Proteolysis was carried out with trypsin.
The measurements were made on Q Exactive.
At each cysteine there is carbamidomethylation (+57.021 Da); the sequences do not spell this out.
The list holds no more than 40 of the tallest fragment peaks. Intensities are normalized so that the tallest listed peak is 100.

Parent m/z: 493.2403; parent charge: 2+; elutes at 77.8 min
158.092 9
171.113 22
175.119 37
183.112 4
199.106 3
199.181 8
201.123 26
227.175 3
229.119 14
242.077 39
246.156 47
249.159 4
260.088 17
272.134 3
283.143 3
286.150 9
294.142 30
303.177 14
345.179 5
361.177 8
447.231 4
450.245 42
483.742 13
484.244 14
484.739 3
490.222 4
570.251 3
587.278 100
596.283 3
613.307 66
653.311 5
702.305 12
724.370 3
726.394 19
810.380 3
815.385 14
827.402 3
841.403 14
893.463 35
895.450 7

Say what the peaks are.
- 158.092: y1-NH3
- 175.119: y1
- 242.077: b3-H2O
- 260.088: b3
- 286.150: y2-NH3
- 303.177: y2
- 450.245: y3
- 596.283: y4-NH3
- 613.307: y4
- 726.394: y5

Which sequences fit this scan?
GSDLYFQR, probability 99%

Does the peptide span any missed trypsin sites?
None present.

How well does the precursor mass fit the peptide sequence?
The calculated m/z comes out at 493.2405, for an error of -0.5 ppm.

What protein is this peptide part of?
Aminopeptidase N (pepN, Q9HZC5), residues 409 to 416.